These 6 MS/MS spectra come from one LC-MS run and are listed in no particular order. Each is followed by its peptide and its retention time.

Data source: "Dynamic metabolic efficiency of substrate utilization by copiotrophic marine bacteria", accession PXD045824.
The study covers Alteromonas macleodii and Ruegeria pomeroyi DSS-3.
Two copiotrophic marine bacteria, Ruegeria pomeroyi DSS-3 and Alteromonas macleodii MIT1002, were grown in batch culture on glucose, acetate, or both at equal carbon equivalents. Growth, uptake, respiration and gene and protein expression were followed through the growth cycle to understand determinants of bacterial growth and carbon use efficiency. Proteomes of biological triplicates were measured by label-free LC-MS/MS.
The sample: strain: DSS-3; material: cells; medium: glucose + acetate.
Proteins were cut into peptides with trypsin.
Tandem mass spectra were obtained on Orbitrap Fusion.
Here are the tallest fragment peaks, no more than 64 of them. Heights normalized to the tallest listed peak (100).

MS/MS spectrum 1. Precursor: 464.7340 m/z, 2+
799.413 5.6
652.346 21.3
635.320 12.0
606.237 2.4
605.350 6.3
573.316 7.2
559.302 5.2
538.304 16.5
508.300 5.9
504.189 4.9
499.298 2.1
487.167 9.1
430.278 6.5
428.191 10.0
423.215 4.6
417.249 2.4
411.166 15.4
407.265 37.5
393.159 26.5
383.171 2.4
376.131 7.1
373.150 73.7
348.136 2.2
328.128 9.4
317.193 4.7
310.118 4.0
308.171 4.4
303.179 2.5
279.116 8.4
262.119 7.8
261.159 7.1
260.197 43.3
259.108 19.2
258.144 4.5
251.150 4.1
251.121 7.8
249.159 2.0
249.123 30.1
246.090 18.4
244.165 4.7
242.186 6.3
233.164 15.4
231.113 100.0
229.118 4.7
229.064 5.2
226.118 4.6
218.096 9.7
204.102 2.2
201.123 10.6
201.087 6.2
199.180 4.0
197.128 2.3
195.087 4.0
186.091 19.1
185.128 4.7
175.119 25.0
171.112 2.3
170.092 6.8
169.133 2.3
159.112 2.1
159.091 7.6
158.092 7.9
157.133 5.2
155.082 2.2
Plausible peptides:
* EFNMFLK (confidence 99%)
Fragment annotation:
799.413 5.6 [y6]
652.346 21.3 [y5]
635.320 12.0 [y5-NH3]
606.237 2.4 [?]
605.350 6.3 [?]
573.316 7.2 [?]
559.302 5.2 [?]
538.304 16.5 [y4]
508.300 5.9 [?]
504.189 4.9 [b4-H2O]
499.298 2.1 [?]
487.167 9.1 [?]
430.278 6.5 [?]
428.191 10.0 [?]
423.215 4.6 [?]
417.249 2.4 [?]
411.166 15.4 [?]
407.265 37.5 [y3]
393.159 26.5 [int FNM]
383.171 2.4 [?]
376.131 7.1 [?]
373.150 73.7 [b3-H2O]
348.136 2.2 [?]
328.128 9.4 [?]
317.193 4.7 [?]
310.118 4.0 [?]
308.171 4.4 [?]
303.179 2.5 [?]
279.116 8.4 [?]
262.119 7.8 [?]
261.159 7.1 [?]
260.197 43.3 [y2]
259.108 19.2 [b2-H2O]
258.144 4.5 [?]
251.150 4.1 [?]
251.121 7.8 [?]
249.159 2.0 [?]
249.123 30.1 [a2]
246.090 18.4 [?]
244.165 4.7 [?]
242.186 6.3 [y2-H2O]
233.164 15.4 [?]
231.113 100.0 [?]
229.118 4.7 [?]
229.064 5.2 [?]
226.118 4.6 [?]
218.096 9.7 [?]
204.102 2.2 [?]
201.123 10.6 [?]
201.087 6.2 [?]
199.180 4.0 [?]
197.128 2.3 [?]
195.087 4.0 [?]
186.091 19.1 [?]
185.128 4.7 [?]
175.119 25.0 [?]
171.112 2.3 [?]
170.092 6.8 [?]
169.133 2.3 [?]
159.112 2.1 [?]
159.091 7.6 [?]
158.092 7.9 [?]
157.133 5.2 [?]
155.082 2.2 [?]
Retention time: 93.2 min

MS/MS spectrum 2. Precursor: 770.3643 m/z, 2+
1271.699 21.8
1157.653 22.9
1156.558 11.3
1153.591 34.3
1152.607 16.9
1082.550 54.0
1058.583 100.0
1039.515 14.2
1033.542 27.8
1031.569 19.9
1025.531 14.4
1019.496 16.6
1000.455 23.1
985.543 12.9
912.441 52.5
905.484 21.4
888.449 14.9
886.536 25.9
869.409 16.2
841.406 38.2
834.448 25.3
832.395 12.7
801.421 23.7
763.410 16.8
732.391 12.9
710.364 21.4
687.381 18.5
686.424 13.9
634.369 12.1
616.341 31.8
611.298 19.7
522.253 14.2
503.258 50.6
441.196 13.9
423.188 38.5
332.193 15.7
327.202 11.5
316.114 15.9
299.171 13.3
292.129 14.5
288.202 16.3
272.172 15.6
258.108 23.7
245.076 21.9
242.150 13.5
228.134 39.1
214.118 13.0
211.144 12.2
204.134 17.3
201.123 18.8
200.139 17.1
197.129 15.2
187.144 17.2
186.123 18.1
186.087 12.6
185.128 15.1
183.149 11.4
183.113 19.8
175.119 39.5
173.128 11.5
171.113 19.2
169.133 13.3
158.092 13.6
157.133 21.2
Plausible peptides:
* AADEAGLAMVFTGMR (confidence 90%)
Fragment annotation:
1271.699 21.8 [?]
1157.653 22.9 [?]
1156.558 11.3 [?]
1153.591 34.3 [y11]
1152.607 16.9 [?]
1082.550 54.0 [y10]
1058.583 100.0 [?]
1039.515 14.2 [?]
1033.542 27.8 [?]
1031.569 19.9 [?]
1025.531 14.4 [y9]
1019.496 16.6 [?]
1000.455 23.1 [?]
985.543 12.9 [?]
912.441 52.5 [y8]
905.484 21.4 [?]
888.449 14.9 [?]
886.536 25.9 [?]
869.409 16.2 [?]
841.406 38.2 [y7]
834.448 25.3 [?]
832.395 12.7 [?]
801.421 23.7 [?]
763.410 16.8 [?]
732.391 12.9 [?]
710.364 21.4 [y6]
687.381 18.5 [?]
686.424 13.9 [?]
634.369 12.1 [?]
616.341 31.8 [?]
611.298 19.7 [y5]
522.253 14.2 [?]
503.258 50.6 [?]
441.196 13.9 [?]
423.188 38.5 [?]
332.193 15.7 [?]
327.202 11.5 [?]
316.114 15.9 [int ADE]
299.171 13.3 [?]
292.129 14.5 [?]
288.202 16.3 [?]
272.172 15.6 [?]
258.108 23.7 [b3]
245.076 21.9 [?]
242.150 13.5 [int AGL]
228.134 39.1 [?]
214.118 13.0 [?]
211.144 12.2 [?]
204.134 17.3 [?]
201.123 18.8 [?]
200.139 17.1 [?]
197.129 15.2 [?]
187.144 17.2 [?]
186.123 18.1 [?]
186.087 12.6 [?]
185.128 15.1 [?]
183.149 11.4 [?]
183.113 19.8 [?]
175.119 39.5 [y1]
173.128 11.5 [?]
171.113 19.2 [?]
169.133 13.3 [?]
158.092 13.6 [y1-NH3]
157.133 21.2 [?]
Probable second peptide in the scan: AIAAHGLEAAQYQVALKQVEALNALGNGAGK (4+, m/z 769.92): b2 185.128 | y2 204.134 | b4 327.202 | y4 332.193 | y6 503.258 | y7 616.341 | b7 634.369 | y8 687.381 | b8 763.410 | y9 801.421 | b9 834.448 | b10 905.484 | y11 985.543 | b11 1033.542
Retention time: 114.7 min

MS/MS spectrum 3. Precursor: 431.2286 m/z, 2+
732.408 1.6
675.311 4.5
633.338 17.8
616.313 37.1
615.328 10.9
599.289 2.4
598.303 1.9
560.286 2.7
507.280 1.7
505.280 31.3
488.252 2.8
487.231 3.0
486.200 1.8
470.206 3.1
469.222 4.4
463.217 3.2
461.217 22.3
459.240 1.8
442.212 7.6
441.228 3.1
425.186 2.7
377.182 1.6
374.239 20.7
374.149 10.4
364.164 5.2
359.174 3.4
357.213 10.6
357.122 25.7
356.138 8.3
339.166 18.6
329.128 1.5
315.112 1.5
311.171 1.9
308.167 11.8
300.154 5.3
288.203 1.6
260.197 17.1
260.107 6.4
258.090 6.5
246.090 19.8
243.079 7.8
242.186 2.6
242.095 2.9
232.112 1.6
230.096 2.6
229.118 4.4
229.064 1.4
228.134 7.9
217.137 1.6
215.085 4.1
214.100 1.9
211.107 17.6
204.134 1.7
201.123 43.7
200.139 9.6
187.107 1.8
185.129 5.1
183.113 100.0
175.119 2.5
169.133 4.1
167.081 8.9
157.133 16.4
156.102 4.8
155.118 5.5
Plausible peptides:
* EVQMNIK (confidence 99%)
Fragment annotation:
732.408 1.6 [y6]
675.311 4.5 [?]
633.338 17.8 [y5]
616.313 37.1 [y5-NH3]
615.328 10.9 [?]
599.289 2.4 [?]
598.303 1.9 [?]
560.286 2.7 [?]
507.280 1.7 [?]
505.280 31.3 [y4]
488.252 2.8 [y4-NH3]
487.231 3.0 [int QMNI]
486.200 1.8 [?]
470.206 3.1 [b4-H2O]
469.222 4.4 [?]
463.217 3.2 [?]
461.217 22.3 [?]
459.240 1.8 [?]
442.212 7.6 [?]
441.228 3.1 [?]
425.186 2.7 [?]
377.182 1.6 [?]
374.239 20.7 [y3]
374.149 10.4 [int QMN]
364.164 5.2 [?]
359.174 3.4 [int VQM]
357.213 10.6 [y3-NH3]
357.122 25.7 [?]
356.138 8.3 [?]
339.166 18.6 [b3-H2O]
329.128 1.5 [?]
315.112 1.5 [?]
311.171 1.9 [?]
308.167 11.8 [?]
300.154 5.3 [?]
288.203 1.6 [?]
260.197 17.1 [y2]
260.107 6.4 [?]
258.090 6.5 [?]
246.090 19.8 [?]
243.079 7.8 [?]
242.186 2.6 [y2-H2O]
242.095 2.9 [?]
232.112 1.6 [?]
230.096 2.6 [?]
229.118 4.4 [b2]
229.064 1.4 [?]
228.134 7.9 [?]
217.137 1.6 [?]
215.085 4.1 [?]
214.100 1.9 [?]
211.107 17.6 [b2-H2O]
204.134 1.7 [?]
201.123 43.7 [a2]
200.139 9.6 [?]
187.107 1.8 [?]
185.129 5.1 [?]
183.113 100.0 [?]
175.119 2.5 [?]
169.133 4.1 [?]
167.081 8.9 [?]
157.133 16.4 [?]
156.102 4.8 [?]
155.118 5.5 [?]
Retention time: 44.8 min

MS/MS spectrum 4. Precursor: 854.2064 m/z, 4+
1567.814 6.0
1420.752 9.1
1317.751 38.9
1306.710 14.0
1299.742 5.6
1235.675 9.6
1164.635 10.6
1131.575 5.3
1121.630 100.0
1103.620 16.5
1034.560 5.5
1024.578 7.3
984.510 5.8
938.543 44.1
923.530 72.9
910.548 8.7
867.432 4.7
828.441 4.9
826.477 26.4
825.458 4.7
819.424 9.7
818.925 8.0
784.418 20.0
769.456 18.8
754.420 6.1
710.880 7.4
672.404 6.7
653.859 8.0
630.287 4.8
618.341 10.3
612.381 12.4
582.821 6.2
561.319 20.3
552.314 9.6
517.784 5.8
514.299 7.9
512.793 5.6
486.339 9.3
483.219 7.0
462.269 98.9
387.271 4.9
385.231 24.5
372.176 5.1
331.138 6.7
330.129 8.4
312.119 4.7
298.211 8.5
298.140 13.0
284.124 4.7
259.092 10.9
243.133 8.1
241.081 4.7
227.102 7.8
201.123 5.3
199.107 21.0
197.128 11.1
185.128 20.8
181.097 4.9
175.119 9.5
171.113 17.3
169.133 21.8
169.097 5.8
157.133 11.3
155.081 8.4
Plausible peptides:
* IALASRPTGAPEAANFSLEEAPVPTPGPGEVLVR (confidence 99%)
Fragment annotation:
1567.814 6.0 [b16]
1420.752 9.1 [b15]
1317.751 38.9 [y13]
1306.710 14.0 [b14]
1299.742 5.6 [y13-H2O]
1235.675 9.6 [b13]
1164.635 10.6 [b12]
1131.575 5.3 [?]
1121.630 100.0 [y11]
1103.620 16.5 [y11-H2O]
1034.560 5.5 [?]
1024.578 7.3 [y10]
984.510 5.8 [?]
938.543 44.1 [b10]
923.530 72.9 [y9]
910.548 8.7 [a10]
867.432 4.7 [?]
828.441 4.9 [?]
826.477 26.4 [y8]
825.458 4.7 [?]
819.424 9.7 [b17-NH3^2+]
818.925 8.0 [b17-H2O^2+]
784.418 20.0 [b16^2+]
769.456 18.8 [y7]
754.420 6.1 [?]
710.880 7.4 [b15^2+]
672.404 6.7 [y6]
653.859 8.0 [b14^2+]
630.287 4.8 [int PEAANF]
618.341 10.3 [b13^2+]
612.381 12.4 [b6]
582.821 6.2 [b12^2+]
561.319 20.3 [y11^2+]
552.314 9.6 [y11-H2O^2+]
517.784 5.8 [?]
514.299 7.9 [?]
512.793 5.6 [y10^2+]
486.339 9.3 [y4]
483.219 7.0 [int PEAAN]
462.269 98.9 [y9^2+]
387.271 4.9 [y3]
385.231 24.5 [y7^2+]
372.176 5.1 [int LEE]
331.138 6.7 [?]
330.129 8.4 [int EEA]
312.119 4.7 [int EEA-H2O]
298.211 8.5 [b3]
298.140 13.0 [int APE]
284.124 4.7 [int PGE]
259.092 10.9 [int EE]
243.133 8.1 [int LE]
241.081 4.7 [int EE-H2O]
227.102 7.8 [int PE]
201.123 5.3 [int SL]
199.107 21.0 [int PT]
197.128 11.1 [int PV]
185.128 20.8 [b2]
181.097 4.9 [int PT-H2O]
175.119 9.5 [y1]
171.113 17.3 [int PT-CO]
169.133 21.8 [int PV-CO]
169.097 5.8 [int AP]
157.133 11.3 [a2]
155.081 8.4 [int PG]
Retention time: 107.5 min

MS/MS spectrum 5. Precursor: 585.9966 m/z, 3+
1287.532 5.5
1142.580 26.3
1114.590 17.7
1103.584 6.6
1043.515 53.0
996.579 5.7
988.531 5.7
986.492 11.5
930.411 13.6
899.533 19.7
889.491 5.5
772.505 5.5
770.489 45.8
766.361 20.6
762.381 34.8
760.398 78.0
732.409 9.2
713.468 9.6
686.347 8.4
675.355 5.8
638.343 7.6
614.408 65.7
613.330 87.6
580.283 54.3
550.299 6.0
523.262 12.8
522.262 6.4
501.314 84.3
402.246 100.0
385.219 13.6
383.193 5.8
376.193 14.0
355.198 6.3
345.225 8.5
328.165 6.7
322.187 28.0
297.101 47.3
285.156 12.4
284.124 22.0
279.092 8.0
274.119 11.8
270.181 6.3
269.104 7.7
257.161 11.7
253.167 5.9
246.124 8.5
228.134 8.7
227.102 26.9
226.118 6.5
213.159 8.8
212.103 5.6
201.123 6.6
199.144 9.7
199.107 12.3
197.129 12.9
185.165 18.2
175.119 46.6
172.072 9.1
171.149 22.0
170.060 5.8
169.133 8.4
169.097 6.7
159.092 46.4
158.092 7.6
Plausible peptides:
* LRDIDFPEGVLVGAVR (confidence 99%)
Fragment annotation:
1287.532 5.5 [?]
1142.580 26.3 [b10]
1114.590 17.7 [a10]
1103.584 6.6 [?]
1043.515 53.0 [b9]
996.579 5.7 [y10]
988.531 5.7 [?]
986.492 11.5 [b8]
930.411 13.6 [?]
899.533 19.7 [y9]
889.491 5.5 [?]
772.505 5.5 [?]
770.489 45.8 [y8]
766.361 20.6 [?]
762.381 34.8 [?]
760.398 78.0 [b6]
732.409 9.2 [a6]
713.468 9.6 [y7]
686.347 8.4 [?]
675.355 5.8 [?]
638.343 7.6 [?]
614.408 65.7 [?]
613.330 87.6 [b5]
580.283 54.3 [?]
550.299 6.0 [?]
523.262 12.8 [?]
522.262 6.4 [b9^2+]
501.314 84.3 [y5]
402.246 100.0 [y4]
385.219 13.6 [b3]
383.193 5.8 [int PEGV]
376.193 14.0 [?]
355.198 6.3 [?]
345.225 8.5 [y3]
328.165 6.7 [?]
322.187 28.0 [?]
297.101 47.3 [?]
285.156 12.4 [?]
284.124 22.0 [int PEG]
279.092 8.0 [?]
274.119 11.8 [?]
270.181 6.3 [int GVL]
269.104 7.7 [?]
257.161 11.7 [y2-NH3]
253.167 5.9 [b2-NH3]
246.124 8.5 [?]
228.134 8.7 [int VGA]
227.102 26.9 [int PE]
226.118 6.5 [?]
213.159 8.8 [int VL]
212.103 5.6 [?]
201.123 6.6 [?]
199.144 9.7 [?]
199.107 12.3 [int PE-CO]
197.129 12.9 [?]
185.165 18.2 [int VL-CO]
175.119 46.6 [y1]
172.072 9.1 [?]
171.149 22.0 [?]
170.060 5.8 [?]
169.133 8.4 [?]
169.097 6.7 [?]
159.092 46.4 [?]
158.092 7.6 [y1-NH3]
Retention time: 107.8 min

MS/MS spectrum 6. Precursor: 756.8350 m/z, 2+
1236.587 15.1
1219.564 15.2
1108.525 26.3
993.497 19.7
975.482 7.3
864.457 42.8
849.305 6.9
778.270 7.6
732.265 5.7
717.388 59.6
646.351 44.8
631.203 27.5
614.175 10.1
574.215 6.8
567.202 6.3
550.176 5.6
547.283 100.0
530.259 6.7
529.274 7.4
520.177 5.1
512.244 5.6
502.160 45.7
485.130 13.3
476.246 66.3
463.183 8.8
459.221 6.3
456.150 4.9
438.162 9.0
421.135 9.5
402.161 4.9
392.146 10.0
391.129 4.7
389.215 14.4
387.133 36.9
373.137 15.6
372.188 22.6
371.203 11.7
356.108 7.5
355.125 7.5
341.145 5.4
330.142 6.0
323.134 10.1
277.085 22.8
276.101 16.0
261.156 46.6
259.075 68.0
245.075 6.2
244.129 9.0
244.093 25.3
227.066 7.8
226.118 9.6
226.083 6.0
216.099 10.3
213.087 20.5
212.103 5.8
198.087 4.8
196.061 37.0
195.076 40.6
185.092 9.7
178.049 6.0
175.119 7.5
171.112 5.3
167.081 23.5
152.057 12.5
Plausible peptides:
* EM[Oxidation]QDEFAVASQNK (confidence 99%)
Fragment annotation:
1236.587 15.1 [y11]
1219.564 15.2 [y11-NH3]
1108.525 26.3 [y10]
993.497 19.7 [y9]
975.482 7.3 [y9-H2O]
864.457 42.8 [y8]
849.305 6.9 [b7-H2O]
778.270 7.6 [b6-H2O]
732.265 5.7 [?]
717.388 59.6 [y7]
646.351 44.8 [y6]
631.203 27.5 [b5-H2O]
614.175 10.1 [?]
574.215 6.8 [?]
567.202 6.3 [?]
550.176 5.6 [?]
547.283 100.0 [y5]
530.259 6.7 [y5-NH3]
529.274 7.4 [y5-H2O]
520.177 5.1 [?]
512.244 5.6 [?]
502.160 45.7 [b4-H2O]
485.130 13.3 [?]
476.246 66.3 [y4]
463.183 8.8 [int DEFA]
459.221 6.3 [y4-NH3]
456.150 4.9 [?]
438.162 9.0 [?]
421.135 9.5 [?]
402.161 4.9 [?]
392.146 10.0 [int DEF]
391.129 4.7 [int M[Oxidation]QD]
389.215 14.4 [y3]
387.133 36.9 [b3-H2O]
373.137 15.6 [int QDE]
372.188 22.6 [y3-NH3]
371.203 11.7 [y3-H2O]
356.108 7.5 [?]
355.125 7.5 [int QDE-H2O]
341.145 5.4 [b3-CH4SO]
330.142 6.0 [int SQN]
323.134 10.1 [?]
277.085 22.8 [b2]
276.101 16.0 [int M[Oxidation]Q]
261.156 46.6 [y2]
259.075 68.0 [b2-H2O]
245.075 6.2 [int DE]
244.129 9.0 [y2-NH3]
244.093 25.3 [int QD]
227.066 7.8 [int DE-H2O]
226.118 9.6 [?]
226.083 6.0 [?]
216.099 10.3 [int SQ]
213.087 20.5 [b2-CH4SO]
212.103 5.8 [?]
198.087 4.8 [int SQ-H2O]
196.061 37.0 [?]
195.076 40.6 [?]
185.092 9.7 [?]
178.049 6.0 [?]
175.119 7.5 [?]
171.112 5.3 [int AV]
167.081 23.5 [?]
152.057 12.5 [?]
Retention time: 52.7 min